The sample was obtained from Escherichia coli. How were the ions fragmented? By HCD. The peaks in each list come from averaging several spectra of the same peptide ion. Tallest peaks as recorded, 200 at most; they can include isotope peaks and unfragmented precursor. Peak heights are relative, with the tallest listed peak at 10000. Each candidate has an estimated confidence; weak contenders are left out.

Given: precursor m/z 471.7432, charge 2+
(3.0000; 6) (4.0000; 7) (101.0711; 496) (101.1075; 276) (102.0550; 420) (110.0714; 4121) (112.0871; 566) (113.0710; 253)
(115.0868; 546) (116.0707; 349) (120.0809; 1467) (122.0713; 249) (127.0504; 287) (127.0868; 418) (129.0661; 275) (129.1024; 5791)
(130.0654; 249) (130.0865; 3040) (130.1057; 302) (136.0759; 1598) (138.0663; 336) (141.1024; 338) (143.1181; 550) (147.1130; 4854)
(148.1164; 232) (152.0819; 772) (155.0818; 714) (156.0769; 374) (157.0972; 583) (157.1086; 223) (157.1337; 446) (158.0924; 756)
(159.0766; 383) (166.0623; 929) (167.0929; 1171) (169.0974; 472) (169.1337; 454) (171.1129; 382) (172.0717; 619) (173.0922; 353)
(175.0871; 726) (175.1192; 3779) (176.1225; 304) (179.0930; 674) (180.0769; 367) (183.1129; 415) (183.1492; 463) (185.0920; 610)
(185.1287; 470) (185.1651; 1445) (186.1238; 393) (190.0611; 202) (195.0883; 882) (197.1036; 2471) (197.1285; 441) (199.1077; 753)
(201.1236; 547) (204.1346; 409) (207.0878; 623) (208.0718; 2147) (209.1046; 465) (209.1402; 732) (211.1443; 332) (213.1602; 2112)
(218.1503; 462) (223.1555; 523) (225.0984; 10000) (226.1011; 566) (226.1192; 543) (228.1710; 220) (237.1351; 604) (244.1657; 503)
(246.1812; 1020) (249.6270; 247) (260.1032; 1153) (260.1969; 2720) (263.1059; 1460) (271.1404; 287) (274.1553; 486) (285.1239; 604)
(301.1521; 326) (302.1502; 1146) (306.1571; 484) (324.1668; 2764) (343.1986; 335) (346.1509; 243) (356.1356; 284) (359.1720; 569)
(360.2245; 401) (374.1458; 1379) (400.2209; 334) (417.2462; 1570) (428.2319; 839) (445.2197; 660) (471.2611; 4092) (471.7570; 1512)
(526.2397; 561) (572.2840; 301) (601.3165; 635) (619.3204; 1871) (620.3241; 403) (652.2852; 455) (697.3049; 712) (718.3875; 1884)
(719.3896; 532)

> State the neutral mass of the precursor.
941.472 Da [(m/z − 1.00728) × 2].

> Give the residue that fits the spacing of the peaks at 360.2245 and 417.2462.
With a residue mass of 57.0215, glycine (G) matches the gap of 57.0217.

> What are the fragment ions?
y1: 147.1130
y2: 246.1812
y3: 360.2245
y4: 417.2462
y5: 619.3204
y6: 718.3875
y7++: 428.2319
b2: 225.0984
b3: 324.1668
b4: 526.2397
b6: 697.3049
y1-H2O: 129.1024
y1-NH3: 130.0865
y2-H2O: 228.1710
y3-NH3: 343.1986
y4-NH3: 400.2209
b2-H2O: 207.0878
b3-H2O: 306.1571
a2: 197.1036
internal GNV: 271.1404
internal VW(ox)G: 359.1720
internal W(ox)GN: 374.1458
immonium K: 101.1075
immonium H: 110.0714
y1-H2O isotope: 130.1057
y1 isotope: 148.1164
b2 isotope: 226.1011
y5 isotope: 620.3241
y6 isotope: 719.3896

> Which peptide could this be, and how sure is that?
SHVW(ox)GNVK, very strong, 99%

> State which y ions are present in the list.
y1, y2, y3, y4, y5, y6 and y7.

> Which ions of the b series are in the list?
b2, b3, b4 and b6.

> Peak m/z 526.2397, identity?
Ion: b4. m/z: 526.2397. Corresponds to the first 4 residues (SHVW), charge 1+.

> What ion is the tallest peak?
The peak at m/z 225.0984 is the ion b2, which here means the first 2 residues (SH), charge 1+.